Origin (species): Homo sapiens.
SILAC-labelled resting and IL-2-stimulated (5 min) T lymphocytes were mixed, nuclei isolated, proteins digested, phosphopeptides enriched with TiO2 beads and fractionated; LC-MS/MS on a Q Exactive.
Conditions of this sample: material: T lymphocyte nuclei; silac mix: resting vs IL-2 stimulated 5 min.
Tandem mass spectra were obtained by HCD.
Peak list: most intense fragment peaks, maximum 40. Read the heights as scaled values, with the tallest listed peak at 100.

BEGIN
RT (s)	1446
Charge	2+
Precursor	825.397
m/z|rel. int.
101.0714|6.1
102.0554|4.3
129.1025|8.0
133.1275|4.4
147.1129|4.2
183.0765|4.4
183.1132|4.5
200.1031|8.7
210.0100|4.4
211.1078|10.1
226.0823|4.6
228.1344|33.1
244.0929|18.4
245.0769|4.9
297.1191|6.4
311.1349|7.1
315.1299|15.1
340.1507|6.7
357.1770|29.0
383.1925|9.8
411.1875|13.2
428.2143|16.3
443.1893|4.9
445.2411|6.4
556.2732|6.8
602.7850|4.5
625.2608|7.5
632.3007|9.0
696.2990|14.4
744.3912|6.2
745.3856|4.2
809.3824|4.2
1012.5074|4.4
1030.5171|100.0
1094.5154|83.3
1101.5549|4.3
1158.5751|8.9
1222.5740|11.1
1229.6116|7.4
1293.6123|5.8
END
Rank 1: LNEAQPSTIATSM[Oxidation]RD (confident, 99%)
Modified residues: oxidation on M13; Calculated monoisotopic mass: 1648.7726 Da; From protein: Eukaryotic translation initiation factor 6 (EIF6, P56537); Species: Homo sapiens
Fragment annotation:
| m/z | ion |
|---|---|
| 101.0714 | immonium Q |
| 102.0554 | immonium E |
| 200.1031 | int(AQ) |
| 211.1078 | b2-NH3 |
| 226.0823 | int(NE-H2O) |
| 228.1344 | b2 |
| 244.0929 | int(NE) |
| 297.1191 | int(NEA-H2O) |
| 315.1299 | int(NEA) |
| 340.1507 | b3-NH3 |
| 357.1770 | b3 |
| 411.1875 | b4-NH3 |
| 428.2143 | b4 |
| 443.1893 | int(NEAQ) |
| 556.2732 | b5 |
| 602.7850 | y11-H2O^2 |
| 625.2608 | y5 |
| 632.3007 | y6-CH4SO |
| 696.2990 | y6 |
| 745.3856 | y7-CH4SO |
| 809.3824 | y7 |
| 1030.5171 | y10-CH4SO |
| 1094.5154 | y10 |
| 1158.5751 | y11-CH4SO |
| 1222.5740 | y11 |
| 1229.6116 | y12-CH4SO |
| 1293.6123 | y12 |